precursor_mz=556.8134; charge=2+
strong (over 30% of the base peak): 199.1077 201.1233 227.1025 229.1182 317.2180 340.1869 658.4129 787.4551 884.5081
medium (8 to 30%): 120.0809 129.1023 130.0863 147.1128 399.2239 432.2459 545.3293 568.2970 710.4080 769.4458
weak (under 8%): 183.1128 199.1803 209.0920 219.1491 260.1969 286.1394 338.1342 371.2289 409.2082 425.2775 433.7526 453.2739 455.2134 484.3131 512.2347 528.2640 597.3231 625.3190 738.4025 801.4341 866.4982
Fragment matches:
  129.1023 y(1)-H2O
  130.0863 y(1)-NH3
  147.1128 y(1)
  199.1077 internal EP-CO
  201.1233 a(2)
  209.0920 internal EP-H2O
  227.1025 internal EP
  229.1182 b(2)
  260.1969 y(2)
  286.1394 internal IDG
  317.2180 y(3)
  340.1869 internal PEL
  399.2239 internal LIDG
  432.2459 y(4)
  433.7526 y(8)-H2O²⁺
  453.2739 internal PELI
  455.2134 b(4)
  545.3293 y(5)
  568.2970 b(5)
  625.3190 internal PELIDG
  658.4129 y(6)
  769.4458 y(7)-H2O
  787.4551 y(7)
  866.4982 y(8)-H2O
  884.5081 y(8)
Ranked matches:
1) VEPELIDGLK (secure, 99%)
Monoisotopic mass: 1111.6125 Da
Share of listed intensity explained: 90%
Backbone bonds with an ion: 8 of 9
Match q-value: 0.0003
Measured neutral mass: 1111.612 Da
Order not fixed by the main ion series: V1-E2

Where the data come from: The study's record names Spodoptera frugiperda and Trichoplusia ni. The sample: strain: Sf21; material: cells; extract: tryptic peptides, high pH reversed-phase prefractionated; method: MaxQuant Andromeda peak list, HCD FTMS. Protease for the digest: trypsin. The peak lists were processed by MaxQuant, which moves fragments of known charge to their 1+ m/z.